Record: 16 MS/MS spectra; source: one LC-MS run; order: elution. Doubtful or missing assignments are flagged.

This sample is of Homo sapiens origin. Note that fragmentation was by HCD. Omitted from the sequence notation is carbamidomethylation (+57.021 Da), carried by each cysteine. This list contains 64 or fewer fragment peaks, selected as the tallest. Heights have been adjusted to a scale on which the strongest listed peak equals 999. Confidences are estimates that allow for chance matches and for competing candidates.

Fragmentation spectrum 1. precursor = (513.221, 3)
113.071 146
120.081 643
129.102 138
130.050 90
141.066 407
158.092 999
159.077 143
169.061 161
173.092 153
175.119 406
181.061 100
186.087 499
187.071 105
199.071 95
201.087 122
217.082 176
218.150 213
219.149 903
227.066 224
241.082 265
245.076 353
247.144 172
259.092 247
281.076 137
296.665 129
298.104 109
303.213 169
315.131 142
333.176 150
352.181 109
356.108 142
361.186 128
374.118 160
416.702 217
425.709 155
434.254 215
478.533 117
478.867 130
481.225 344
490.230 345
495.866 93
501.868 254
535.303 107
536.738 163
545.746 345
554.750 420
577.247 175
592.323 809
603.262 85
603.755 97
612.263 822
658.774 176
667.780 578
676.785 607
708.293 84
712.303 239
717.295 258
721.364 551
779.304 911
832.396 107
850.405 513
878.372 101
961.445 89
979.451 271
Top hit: NAEDEEEEGTMKR
Probability correct: 0.99
Could also be: nothing close
Fragment matches: 141.066 [int. GT-H2O], 158.092 [a2], 159.077 [int. GT], 169.061 [b2-NH3], 173.092 [int. AE-CO], 175.119 [y1], 186.087 [b2], 187.071 [int. EG], 201.087 [int. AE], 217.082 [int. ED-CO], 227.066 [int. ED-H2O], 241.082 [int. EE-H2O], 245.076 [int. ED], 259.092 [int. EE], 296.665 [y5++], 298.104 [b3-NH3], 303.213 [y2], 315.131 [b3], 352.181 [y6-H2O++], 356.108 [int. EDE-H2O], 361.186 [y6++], 374.118 [int. EDE], 416.702 [y7-H2O++], 425.709 [y7++], 434.254 [y3], 481.225 [y8-H2O++], 490.230 [y8++], 535.303 [y4], 545.746 [y9-H2O++], 554.750 [y9++], 592.323 [y5], 603.262 [y10-H2O++], 603.755 [y10-NH3++], 612.263 [y10++], 667.780 [y11-H2O++], 676.785 [y11++], 712.303 [y12++], 721.364 [y6], 832.396 [y7-H2O], 850.405 [y7], 961.445 [y8-H2O], 979.451 [y8]

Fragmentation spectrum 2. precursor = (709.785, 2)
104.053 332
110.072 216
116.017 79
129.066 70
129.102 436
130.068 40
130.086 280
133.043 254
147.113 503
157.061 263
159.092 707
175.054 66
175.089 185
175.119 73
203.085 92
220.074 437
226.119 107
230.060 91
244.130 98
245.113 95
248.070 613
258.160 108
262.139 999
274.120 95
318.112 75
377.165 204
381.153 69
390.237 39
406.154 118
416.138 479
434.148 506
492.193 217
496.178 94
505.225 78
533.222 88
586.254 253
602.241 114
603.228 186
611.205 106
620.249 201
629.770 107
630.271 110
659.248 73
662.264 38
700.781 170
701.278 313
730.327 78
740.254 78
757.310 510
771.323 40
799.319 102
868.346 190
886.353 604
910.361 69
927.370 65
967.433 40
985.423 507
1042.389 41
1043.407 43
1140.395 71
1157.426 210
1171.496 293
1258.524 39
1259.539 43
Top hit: CSWVEHQDDDK
Probability correct: 0.99
Could also be: nothing close
Fragment matches: 110.072 [imm. H], 129.102 [y1-H2O], 130.086 [y1-NH3], 133.043 [a1], 147.113 [y1], 159.092 [imm. W], 220.074 [a2], 230.060 [b2-H2O], 244.130 [y2-H2O], 245.113 [y2-NH3], 248.070 [b2], 262.139 [y2], 274.120 [int. SW], 377.165 [y3], 381.153 [int. HQD], 406.154 [a3], 416.138 [b3-H2O], 434.148 [b3], 492.193 [y4], 496.178 [int. HQDD], 505.225 [a4], 533.222 [b4], 586.254 [y9++], 602.241 [y5-H2O], 603.228 [y5-NH3], 620.249 [y5], 629.770 [y10++], 630.271 [y10++ iso1], 662.264 [b5], 700.781 [precursor-H2O++], 701.278 [precursor-NH3++], 757.310 [y6], 771.323 [a6], 799.319 [b6], 868.346 [y7-H2O], 886.353 [y7], 910.361 [b7-NH3], 927.370 [b7], 985.423 [y8], 1140.395 [b9-NH3], 1157.426 [b9], 1171.496 [y9], 1258.524 [y10]

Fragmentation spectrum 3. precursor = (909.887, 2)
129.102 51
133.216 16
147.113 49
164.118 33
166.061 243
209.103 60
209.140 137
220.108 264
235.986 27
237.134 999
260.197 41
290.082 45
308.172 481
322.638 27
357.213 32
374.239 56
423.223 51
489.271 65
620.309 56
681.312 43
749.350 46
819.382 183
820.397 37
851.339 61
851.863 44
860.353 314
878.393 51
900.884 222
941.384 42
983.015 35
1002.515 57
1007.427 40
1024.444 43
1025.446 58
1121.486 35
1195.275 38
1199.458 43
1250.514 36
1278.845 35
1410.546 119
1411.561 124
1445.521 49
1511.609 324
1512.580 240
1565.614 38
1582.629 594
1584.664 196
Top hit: VHATCENEEEMDNLK
Probability correct: 0.99
Could also be: nothing close
Fragment matches: 129.102 [y1-H2O], 147.113 [y1], 209.103 [int. HA], 209.140 [a2], 237.134 [b2], 260.197 [y2], 290.082 [int. CE], 308.172 [b3], 357.213 [y3-NH3], 374.239 [y3], 489.271 [y4], 620.309 [y5], 749.350 [y6], 851.339 [y14-H2O++], 860.353 [y14++], 878.393 [y7], 900.884 [precursor-H2O++], 941.384 [b8], 1007.427 [y8], 1121.486 [y9], 1199.458 [b10], 1250.514 [y10], 1410.546 [y11], 1411.561 [y11 iso1], 1445.521 [b12], 1511.609 [y12], 1565.614 [y13-NH3], 1582.629 [y13]

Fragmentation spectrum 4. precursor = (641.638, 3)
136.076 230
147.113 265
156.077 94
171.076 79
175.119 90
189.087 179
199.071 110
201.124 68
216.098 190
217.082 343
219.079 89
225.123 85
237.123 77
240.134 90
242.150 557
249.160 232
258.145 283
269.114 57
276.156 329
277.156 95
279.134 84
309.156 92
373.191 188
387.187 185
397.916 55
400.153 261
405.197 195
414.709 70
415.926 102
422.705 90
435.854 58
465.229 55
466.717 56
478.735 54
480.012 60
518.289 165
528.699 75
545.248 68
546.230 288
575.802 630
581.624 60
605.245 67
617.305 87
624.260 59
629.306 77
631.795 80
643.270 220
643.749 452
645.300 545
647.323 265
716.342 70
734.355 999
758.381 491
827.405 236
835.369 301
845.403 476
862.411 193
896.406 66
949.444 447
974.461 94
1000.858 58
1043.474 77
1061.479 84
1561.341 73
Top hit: TSGHYVLSESQSELEEK
Probability correct: 0.99
Could also be: nothing close
Fragment matches: 136.076 [imm. Y], 147.113 [y1], 171.076 [b2-H2O], 189.087 [b2], 199.071 [int. SE-H2O], 201.124 [int. LS], 216.098 [int. SQ], 217.082 [int. SE], 258.145 [y2-H2O], 276.156 [y2], 387.187 [y3-H2O], 405.197 [y3], 422.705 [y7-H2O++], 466.717 [y8-NH3++], 478.735 [b9-H2O++], 518.289 [y4], 546.230 [b5], 617.305 [a6], 629.306 [y5-H2O], 645.300 [b6], 647.323 [y5], 716.342 [y6-H2O], 734.355 [y6], 758.381 [b7], 827.405 [b8-H2O], 845.403 [b8], 862.411 [y7], 949.444 [y8], 974.461 [b9], 1043.474 [b10-H2O], 1061.479 [b10]

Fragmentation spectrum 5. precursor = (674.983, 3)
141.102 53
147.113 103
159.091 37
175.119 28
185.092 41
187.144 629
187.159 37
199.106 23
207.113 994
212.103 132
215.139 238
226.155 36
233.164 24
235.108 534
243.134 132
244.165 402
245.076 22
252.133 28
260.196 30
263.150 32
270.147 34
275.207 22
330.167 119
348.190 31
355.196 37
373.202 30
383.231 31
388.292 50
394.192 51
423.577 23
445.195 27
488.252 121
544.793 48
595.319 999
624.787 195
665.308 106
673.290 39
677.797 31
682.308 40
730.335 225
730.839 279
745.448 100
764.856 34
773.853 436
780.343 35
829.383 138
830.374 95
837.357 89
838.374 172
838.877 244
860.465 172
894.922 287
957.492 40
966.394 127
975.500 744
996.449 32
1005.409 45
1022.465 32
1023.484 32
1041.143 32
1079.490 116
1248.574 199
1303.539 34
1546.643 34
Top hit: SFLESPNPENKDYEEPK
Probability correct: 0.99
Could also be: nothing close
Fragment matches: 147.113 [y1], 185.092 [int. SP], 207.113 [a2], 212.103 [int. PN], 215.139 [int. LE-CO], 226.155 [y2-H2O], 235.108 [b2], 243.134 [int. LE], 244.165 [y2], 330.167 [int. LES], 348.190 [b3], 355.196 [y3-H2O], 373.202 [y3], 624.787 [y10++], 665.308 [y5], 673.290 [y11-NH3++], 730.335 [y12++], 730.839 [y12++ iso1], 764.856 [y13-H2O++], 773.853 [y13++], 780.343 [y6], 829.383 [y14-H2O++], 838.374 [y14++], 838.877 [y14++ iso1], 894.922 [y15++], 1022.465 [y8], 1248.574 [y10]

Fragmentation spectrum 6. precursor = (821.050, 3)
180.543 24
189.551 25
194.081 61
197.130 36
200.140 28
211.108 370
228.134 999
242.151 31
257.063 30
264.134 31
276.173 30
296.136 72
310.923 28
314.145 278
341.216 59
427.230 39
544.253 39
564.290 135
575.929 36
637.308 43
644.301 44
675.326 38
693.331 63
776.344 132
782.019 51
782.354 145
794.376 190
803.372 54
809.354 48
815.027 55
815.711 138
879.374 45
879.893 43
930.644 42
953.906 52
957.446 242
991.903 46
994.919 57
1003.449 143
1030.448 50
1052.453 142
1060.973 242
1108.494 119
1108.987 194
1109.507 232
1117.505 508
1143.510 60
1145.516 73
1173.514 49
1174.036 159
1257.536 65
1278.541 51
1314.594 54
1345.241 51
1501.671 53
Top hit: VQIDTFKQNEN[+0.9840]GEYTEHLHSA
Probability correct: 0.45
Could also be: VQIDTFKQN[+0.9840]ENGEYTEHLHSA (prob. 0.25); VQIDTFKQ[+0.9840]NENGEYTEHLHSA (prob. 0.25)
These differ only in where the modification sits.
Fragment matches for the first candidate: 200.140 [a2], 211.108 [b2-NH3], 228.134 [b2], 242.151 [int. QI], 276.173 [int. FK], 296.136 [y3-H2O], 314.145 [y3], 341.216 [b3], 427.230 [y4], 564.290 [y5], 675.326 [y6-H2O], 693.331 [y6], 794.376 [y7], 957.446 [y8], 994.919 [y17-NH3++], 1003.449 [y17++], 1052.453 [y18-NH3++], 1060.973 [y18++], 1108.494 [y19-H2O++], 1108.987 [y19-NH3++], 1117.505 [y19++], 1143.510 [y10]

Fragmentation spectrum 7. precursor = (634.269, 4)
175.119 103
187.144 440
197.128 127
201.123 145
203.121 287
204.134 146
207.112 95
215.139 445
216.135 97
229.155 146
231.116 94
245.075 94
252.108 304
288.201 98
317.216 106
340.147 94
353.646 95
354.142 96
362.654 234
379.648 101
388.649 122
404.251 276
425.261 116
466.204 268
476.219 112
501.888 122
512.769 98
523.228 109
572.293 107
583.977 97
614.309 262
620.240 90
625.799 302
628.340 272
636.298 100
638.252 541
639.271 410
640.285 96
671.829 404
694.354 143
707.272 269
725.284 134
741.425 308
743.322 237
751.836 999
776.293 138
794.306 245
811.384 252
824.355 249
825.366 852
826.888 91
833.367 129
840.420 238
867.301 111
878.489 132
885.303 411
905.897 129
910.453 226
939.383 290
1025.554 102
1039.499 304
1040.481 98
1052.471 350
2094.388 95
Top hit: HNVDGDSCFCDSDFHLSHSLGK
Probability correct: 0.99
Could also be: nothing close
Fragment matches: 201.123 [int. LS], 204.134 [y2], 252.108 [b2], 317.216 [y3], 354.142 [b7-H2O++], 404.251 [y4], 466.204 [b4], 523.228 [b5], 614.309 [y11++], 620.240 [b6-H2O], 628.340 [y6], 638.252 [b6], 671.829 [y12++], 707.272 [b7-H2O], 725.284 [b7], 741.425 [y7], 743.322 [y13-NH3++], 751.836 [y13++], 825.366 [y14++], 867.301 [b8-H2O], 878.489 [y8], 885.303 [b8], 1025.554 [y9]

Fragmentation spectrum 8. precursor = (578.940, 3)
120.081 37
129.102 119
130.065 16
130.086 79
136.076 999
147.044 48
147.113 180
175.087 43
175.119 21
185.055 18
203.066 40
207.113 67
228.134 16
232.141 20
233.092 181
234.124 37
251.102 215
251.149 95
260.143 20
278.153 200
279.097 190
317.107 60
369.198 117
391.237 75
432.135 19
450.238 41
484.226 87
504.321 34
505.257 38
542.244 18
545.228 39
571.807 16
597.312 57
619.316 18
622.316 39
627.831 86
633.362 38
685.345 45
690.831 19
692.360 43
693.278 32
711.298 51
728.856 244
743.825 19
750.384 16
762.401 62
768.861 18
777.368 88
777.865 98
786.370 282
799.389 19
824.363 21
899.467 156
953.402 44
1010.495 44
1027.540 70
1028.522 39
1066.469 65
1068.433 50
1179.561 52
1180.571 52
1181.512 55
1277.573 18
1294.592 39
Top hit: YDSDNLQHEELLMK
Probability correct: 0.99
Could also be: nothing close
Fragment matches: 129.102 [y1-H2O], 130.086 [y1-NH3], 136.076 [imm. Y], 147.113 [y1], 185.055 [int. DS-H2O], 203.066 [int. DS], 228.134 [int. NL], 251.102 [a2], 260.143 [y2-H2O], 278.153 [y2], 279.097 [b2], 317.107 [int. SDN], 391.237 [y3], 432.135 [int. DSDN], 450.238 [y7++], 504.321 [y4], 505.257 [y8-H2O++], 619.316 [y10-NH3++], 627.831 [y10++], 633.362 [y5], 685.345 [y11++], 728.856 [y12++], 762.401 [y6], 777.368 [y13-H2O++], 777.865 [y13-NH3++], 786.370 [y13++], 899.467 [y7], 1010.495 [y8-NH3], 1027.540 [y8]

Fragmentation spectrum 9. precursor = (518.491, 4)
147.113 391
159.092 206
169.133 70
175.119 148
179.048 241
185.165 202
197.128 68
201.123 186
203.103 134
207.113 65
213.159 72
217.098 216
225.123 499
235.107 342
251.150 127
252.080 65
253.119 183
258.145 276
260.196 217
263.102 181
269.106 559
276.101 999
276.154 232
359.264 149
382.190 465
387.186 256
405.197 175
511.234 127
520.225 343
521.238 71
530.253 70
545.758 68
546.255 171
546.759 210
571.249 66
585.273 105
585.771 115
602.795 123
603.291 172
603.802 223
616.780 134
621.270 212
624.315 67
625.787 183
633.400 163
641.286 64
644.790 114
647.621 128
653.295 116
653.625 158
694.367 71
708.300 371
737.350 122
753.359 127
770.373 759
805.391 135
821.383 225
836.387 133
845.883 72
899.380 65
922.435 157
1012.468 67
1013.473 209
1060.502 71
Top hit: LMHLEEMQHTISTDEEK
Probability correct: 0.99
Could also be: nothing close
Fragment matches: 147.113 [y1], 203.103 [y3++], 258.145 [y2-H2O], 276.154 [y2], 382.190 [b3], 387.186 [y3-H2O], 405.197 [y3], 511.234 [int. MHLE], 520.225 [y4], 521.238 [y9-H2O++], 530.253 [y9++], 585.273 [y10-H2O++], 585.771 [y10-NH3++], 616.780 [b10-H2O++], 621.270 [y5], 624.315 [b5], 625.787 [b10++], 653.295 [y16+++], 653.625 [y16+++ iso1], 708.300 [y6], 753.359 [b6], 821.383 [y7], 836.387 [y14-H2O++], 922.435 [y8], 1012.468 [b8]

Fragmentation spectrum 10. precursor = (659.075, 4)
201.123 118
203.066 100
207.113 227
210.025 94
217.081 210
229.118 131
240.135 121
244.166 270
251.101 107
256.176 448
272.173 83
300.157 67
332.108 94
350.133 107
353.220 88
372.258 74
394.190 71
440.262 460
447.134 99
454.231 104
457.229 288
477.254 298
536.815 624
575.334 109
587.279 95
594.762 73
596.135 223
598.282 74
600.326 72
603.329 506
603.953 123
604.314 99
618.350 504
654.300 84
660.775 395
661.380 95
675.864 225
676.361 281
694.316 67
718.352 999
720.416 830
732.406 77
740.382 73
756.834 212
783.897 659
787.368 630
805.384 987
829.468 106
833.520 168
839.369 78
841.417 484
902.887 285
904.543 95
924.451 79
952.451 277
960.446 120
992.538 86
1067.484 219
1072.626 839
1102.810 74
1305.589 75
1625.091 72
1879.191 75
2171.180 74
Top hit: RVPSYDSFDSEDYPAALPNHKPK
Probability correct: 0.99
Could also be: nothing close
Fragment matches: 203.066 [int. DS], 217.081 [int. SE], 240.135 [int. PAA], 244.166 [y2], 251.101 [int. SY], 256.176 [b2], 332.108 [int. DSE], 350.133 [int. DSF], 353.220 [int. PAAL], 372.258 [y3], 394.190 [b7-H2O++], 440.262 [b4], 447.134 [int. DSED], 477.254 [int. PNHK], 536.815 [y10++], 575.334 [a5], 603.329 [b5], 618.350 [y11++], 675.864 [y12++], 676.361 [y12++ iso1], 718.352 [b6], 720.416 [y6], 740.382 [y13++], 783.897 [y14++], 787.368 [b7-H2O], 805.384 [b7], 841.417 [y15++], 904.543 [y8], 952.451 [b8], 1067.484 [b9], 1072.626 [y10]

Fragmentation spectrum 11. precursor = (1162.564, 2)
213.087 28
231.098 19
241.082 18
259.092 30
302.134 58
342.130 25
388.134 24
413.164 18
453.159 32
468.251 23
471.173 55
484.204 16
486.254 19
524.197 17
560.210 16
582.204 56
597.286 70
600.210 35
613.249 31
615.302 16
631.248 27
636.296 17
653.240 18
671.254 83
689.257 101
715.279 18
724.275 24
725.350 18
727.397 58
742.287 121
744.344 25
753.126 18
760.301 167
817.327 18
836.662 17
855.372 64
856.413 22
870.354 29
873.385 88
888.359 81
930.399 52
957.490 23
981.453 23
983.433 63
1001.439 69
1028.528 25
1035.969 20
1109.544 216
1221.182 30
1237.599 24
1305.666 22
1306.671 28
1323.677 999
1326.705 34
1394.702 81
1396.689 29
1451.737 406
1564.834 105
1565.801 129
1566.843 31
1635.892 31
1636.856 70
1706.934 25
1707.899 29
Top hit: EEETEAAIGAPPTATEGPETKPV
Probability correct: 0.90
Could also be: nothing close
Fragment matches: 231.098 [a2], 241.082 [b2-H2O], 259.092 [b2], 302.134 [int. TEA], 388.134 [b3], 413.164 [int. EGPE], 471.173 [b4-H2O], 597.286 [int. PPTATE], 600.210 [b5-H2O], 671.254 [b6-H2O], 689.257 [b6], 727.397 [y7], 742.287 [b7-H2O], 760.301 [b7], 855.372 [b8-H2O], 873.385 [b8], 930.399 [b9], 957.490 [y9], 983.433 [b10-H2O], 1001.439 [b10], 1028.528 [y10], 1305.666 [y13-H2O], 1306.671 [y13-NH3], 1323.677 [y13], 1394.702 [y14], 1451.737 [y15], 1564.834 [y16]

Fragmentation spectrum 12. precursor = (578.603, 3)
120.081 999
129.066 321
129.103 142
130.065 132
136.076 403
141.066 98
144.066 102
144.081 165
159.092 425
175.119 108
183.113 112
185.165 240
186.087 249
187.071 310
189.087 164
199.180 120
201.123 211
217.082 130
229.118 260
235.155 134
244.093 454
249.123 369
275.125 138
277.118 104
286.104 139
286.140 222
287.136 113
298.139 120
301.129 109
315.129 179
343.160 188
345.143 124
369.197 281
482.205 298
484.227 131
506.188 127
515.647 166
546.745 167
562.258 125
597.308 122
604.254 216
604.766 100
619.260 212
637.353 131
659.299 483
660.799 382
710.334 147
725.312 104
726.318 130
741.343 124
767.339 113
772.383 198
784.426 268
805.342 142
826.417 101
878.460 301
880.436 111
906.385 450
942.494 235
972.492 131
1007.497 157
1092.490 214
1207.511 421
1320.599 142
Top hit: AGGEVIDSVTWHHYY
Probability correct: 0.99
Could also be: nothing close
Fragment matches: 129.066 [b2], 136.076 [imm. Y], 159.092 [imm. W], 186.087 [b3], 244.093 [int. GGE], 286.140 [int. GEV], 287.136 [a4], 315.129 [b4], 343.160 [int. GGEV], 345.143 [y2], 482.205 [y3], 546.745 [y8++], 604.254 [y9++], 619.260 [y4], 660.799 [y10++], 710.334 [y11++], 805.342 [y5], 906.385 [y6], 1092.490 [y8], 1207.511 [y9], 1320.599 [y10]

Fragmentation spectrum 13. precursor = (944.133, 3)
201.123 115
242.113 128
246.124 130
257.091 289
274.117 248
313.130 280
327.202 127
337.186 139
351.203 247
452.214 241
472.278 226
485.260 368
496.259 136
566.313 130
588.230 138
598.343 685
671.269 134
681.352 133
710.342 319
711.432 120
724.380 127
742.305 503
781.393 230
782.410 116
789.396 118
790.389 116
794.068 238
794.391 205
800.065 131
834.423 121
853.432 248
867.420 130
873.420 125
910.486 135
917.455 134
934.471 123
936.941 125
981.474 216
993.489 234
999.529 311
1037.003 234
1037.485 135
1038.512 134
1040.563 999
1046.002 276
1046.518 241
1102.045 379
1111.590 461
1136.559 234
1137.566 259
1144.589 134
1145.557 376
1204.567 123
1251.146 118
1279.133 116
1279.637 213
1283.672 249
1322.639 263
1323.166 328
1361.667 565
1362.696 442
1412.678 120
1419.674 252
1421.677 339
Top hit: WSGPLSLQEVDEQPQHPLHVTYAGAA
Probability correct: 0.90
Could also be: nothing close
Fragment matches: 242.113 [int. SGP], 246.124 [a2], 274.117 [b2], 313.130 [b3-H2O], 452.214 [y5], 485.260 [int. HPLH], 681.352 [y13++], 789.396 [y8], 867.420 [y16++], 981.474 [y18++], 999.529 [y10], 1037.003 [y19-NH3++], 1102.045 [y20++], 1136.559 [y21-H2O++], 1145.557 [y21++], 1279.133 [y24++], 1279.637 [y24++ iso1], 1322.639 [y25++]

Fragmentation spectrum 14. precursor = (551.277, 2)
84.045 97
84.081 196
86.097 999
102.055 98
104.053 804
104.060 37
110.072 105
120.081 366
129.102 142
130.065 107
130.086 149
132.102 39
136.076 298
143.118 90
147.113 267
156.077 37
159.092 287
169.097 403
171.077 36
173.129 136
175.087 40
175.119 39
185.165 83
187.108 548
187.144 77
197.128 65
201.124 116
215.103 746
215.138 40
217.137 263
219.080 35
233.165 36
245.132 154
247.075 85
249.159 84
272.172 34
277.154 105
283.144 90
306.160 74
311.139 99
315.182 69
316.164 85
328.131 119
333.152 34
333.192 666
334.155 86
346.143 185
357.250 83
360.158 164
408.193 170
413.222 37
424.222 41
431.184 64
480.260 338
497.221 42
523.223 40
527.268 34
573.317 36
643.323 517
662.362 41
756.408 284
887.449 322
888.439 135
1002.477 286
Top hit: VDMIYFWK
Probability correct: 0.99
Could also be: nothing close
Fragment matches: 84.081 [imm. K-NH3], 86.097 [imm. L/I], 104.053 [imm. M], 120.081 [imm. F], 129.102 [y1-H2O], 130.086 [y1-NH3], 136.076 [imm. Y], 147.113 [y1], 159.092 [imm. W], 187.108 [a2], 215.103 [b2], 217.137 [int. MI-CO], 219.080 [int. DM-CO], 245.132 [int. MI], 247.075 [int. DM], 249.159 [int. IY-CO], 277.154 [int. IY], 283.144 [int. YF-CO], 306.160 [int. FW-CO], 311.139 [int. YF], 315.182 [y2-H2O], 316.164 [y2-NH3], 328.131 [b3-H2O], 333.192 [y2], 334.155 [int. FW], 346.143 [b3], 360.158 [int. DMI], 408.193 [int. MIY], 424.222 [int. IYF], 480.260 [y3], 497.221 [int. YFW], 523.223 [int. DMIY], 643.323 [y4], 756.408 [y5], 887.449 [y6], 1002.477 [y7]

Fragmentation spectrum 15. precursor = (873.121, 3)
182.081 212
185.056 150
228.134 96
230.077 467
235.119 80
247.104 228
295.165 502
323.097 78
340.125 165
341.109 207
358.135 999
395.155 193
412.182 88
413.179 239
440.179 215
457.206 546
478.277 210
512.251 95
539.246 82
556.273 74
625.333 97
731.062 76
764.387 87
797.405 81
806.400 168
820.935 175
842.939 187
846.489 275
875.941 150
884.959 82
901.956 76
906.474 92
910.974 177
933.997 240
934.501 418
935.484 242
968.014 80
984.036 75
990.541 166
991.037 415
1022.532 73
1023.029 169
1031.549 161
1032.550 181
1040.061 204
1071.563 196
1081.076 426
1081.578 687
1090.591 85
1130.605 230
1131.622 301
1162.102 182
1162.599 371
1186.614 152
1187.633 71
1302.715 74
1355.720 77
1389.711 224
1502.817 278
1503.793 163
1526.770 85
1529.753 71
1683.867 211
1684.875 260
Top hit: DNQVVQLHPSTVLDHKPEWVLY
Probability correct: 0.90
Could also be: nothing close
Fragment matches: 182.081 [y1], 228.134 [int. QV], 230.077 [b2], 235.119 [int. HP], 295.165 [y2], 340.125 [b3-H2O], 341.109 [b3-NH3], 358.135 [b3], 413.179 [int. PEW], 440.179 [b4-NH3], 457.206 [b4], 478.277 [int. VQLH], 512.251 [int. PEWV], 539.246 [b5-NH3], 556.273 [b5], 625.333 [int. PEWVL], 797.405 [b7], 806.400 [y6], 901.956 [y15-H2O++], 906.474 [b16++], 910.974 [y15++], 934.501 [y7], 1022.532 [y17-H2O++], 1023.029 [y17-NH3++], 1031.549 [y17++], 1071.563 [y8], 1081.076 [y18++], 1081.578 [y18++ iso1], 1130.605 [y19++], 1162.102 [b20++], 1162.599 [b20++ iso1], 1529.753 [b14-NH3], 1683.867 [b15], 1684.875 [b15 iso1]

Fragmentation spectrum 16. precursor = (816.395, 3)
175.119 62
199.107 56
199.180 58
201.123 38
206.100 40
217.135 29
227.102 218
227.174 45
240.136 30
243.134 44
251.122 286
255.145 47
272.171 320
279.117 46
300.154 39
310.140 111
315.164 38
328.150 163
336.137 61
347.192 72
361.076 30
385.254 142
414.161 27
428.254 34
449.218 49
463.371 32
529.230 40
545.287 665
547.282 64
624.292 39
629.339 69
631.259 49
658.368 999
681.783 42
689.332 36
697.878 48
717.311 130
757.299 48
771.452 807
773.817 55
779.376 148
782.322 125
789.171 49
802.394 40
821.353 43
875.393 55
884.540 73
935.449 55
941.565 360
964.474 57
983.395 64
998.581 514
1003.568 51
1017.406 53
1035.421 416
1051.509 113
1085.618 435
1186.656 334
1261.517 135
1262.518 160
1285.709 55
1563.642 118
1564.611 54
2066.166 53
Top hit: MFGLMHGTCPETSGGLLICLPR
Probability correct: 0.99
Could also be: nothing close
Fragment matches: 175.119 [y1], 199.107 [int. PE-CO], 199.180 [int. LL-CO], 227.102 [int. PE], 227.174 [int. LL], 251.122 [a2], 255.145 [y2-NH3], 272.171 [y2], 279.117 [b2], 310.140 [int. PET-H2O], 315.164 [int. SGGL], 328.150 [int. PET], 336.137 [b3], 385.254 [y3], 449.218 [b4], 545.287 [y4], 631.259 [b11++], 658.368 [y5], 681.783 [b12++], 697.878 [y13-H2O++], 717.311 [b6], 771.452 [y6], 782.322 [b15++], 875.393 [b8], 884.540 [y7], 941.565 [y8], 998.581 [y9], 1017.406 [b9-H2O], 1035.421 [b9], 1085.618 [y10], 1186.656 [y11], 1261.517 [b11], 1262.518 [b11 iso1], 1563.642 [b15]